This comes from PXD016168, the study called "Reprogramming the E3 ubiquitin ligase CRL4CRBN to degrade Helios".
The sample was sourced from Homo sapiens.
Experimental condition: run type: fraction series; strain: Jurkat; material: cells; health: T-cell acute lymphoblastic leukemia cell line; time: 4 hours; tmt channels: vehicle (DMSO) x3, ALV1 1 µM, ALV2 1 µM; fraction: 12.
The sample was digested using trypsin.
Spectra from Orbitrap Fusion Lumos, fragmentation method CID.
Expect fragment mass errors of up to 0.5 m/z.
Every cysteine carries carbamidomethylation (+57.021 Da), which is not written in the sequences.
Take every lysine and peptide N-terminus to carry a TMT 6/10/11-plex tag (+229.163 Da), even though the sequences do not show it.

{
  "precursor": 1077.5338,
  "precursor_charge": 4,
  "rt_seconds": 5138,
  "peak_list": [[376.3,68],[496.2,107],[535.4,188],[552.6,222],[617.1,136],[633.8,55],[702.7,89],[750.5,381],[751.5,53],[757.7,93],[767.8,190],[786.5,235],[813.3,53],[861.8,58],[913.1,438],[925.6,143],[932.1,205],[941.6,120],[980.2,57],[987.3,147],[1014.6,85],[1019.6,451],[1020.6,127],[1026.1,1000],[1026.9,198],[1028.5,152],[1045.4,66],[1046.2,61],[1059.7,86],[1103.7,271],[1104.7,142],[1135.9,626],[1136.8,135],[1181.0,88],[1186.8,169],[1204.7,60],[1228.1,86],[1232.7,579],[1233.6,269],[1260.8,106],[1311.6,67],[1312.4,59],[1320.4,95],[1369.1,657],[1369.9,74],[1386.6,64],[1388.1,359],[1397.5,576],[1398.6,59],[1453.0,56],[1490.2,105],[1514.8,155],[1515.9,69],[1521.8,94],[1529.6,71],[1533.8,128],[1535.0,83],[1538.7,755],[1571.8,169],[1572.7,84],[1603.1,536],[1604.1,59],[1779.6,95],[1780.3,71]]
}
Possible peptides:
1) HEPYGQQYPGQGPPSGQPPYGGHQPGLYPQQPNYK [0.99]
Modified residues: only the fixed ones | Chemical formula: C191[13C]8H282N50[15N]2O56 | Mass error: +0.8 ppm | Share of listed intensity explained: 83% | Protein: AT-rich interactive domain-containing protein 1B (ARID1B, Q8NFD5) | Protein positions: 1409-1443 | Observed mass: 4306.106 Da
Fragment ions: 1026.1 = y27+++ | 1538.7 = y27++ | 1369.1 = y23++ | 1135.9 = y18++ | 1232.7 = b8 | 1397.5 = y24++ | 1603.1 = b28++ | 1019.6 = b17++ | 913.1 = y23+++ | 750.5 = y4 | 1388.1 = b24++ | 1103.7 = y7 | 1233.6 = b8 iso1 | 786.5 = b12++ | 552.6 = y7++ | 932.1 = y24+++ | 767.8 = y11++ | 535.4 = b7++ | 1186.8 = b31+++ | 1571.8 = b12 | 1514.8 = b11 | 925.6 = b24+++ | 1104.7 = y7 iso1 | 617.1 = b8++ | 1533.8 = y11 | 941.6 = b6 | 496.2 = b2 | 1490.2 = y26++ | 1779.6 = b31++ | 1320.4 = y22++ | 757.7 = y18+++ or b11++ | 1228.1 = y20++ | 1014.6 = b27+++ | 1572.7 = b12 iso1 | 1535.0 = y11 iso1 | 1529.6 = y27-H2O++ | 376.3 = y1 | 1386.6 = b10 | 1204.7 = a8 | 751.5 = y4 iso1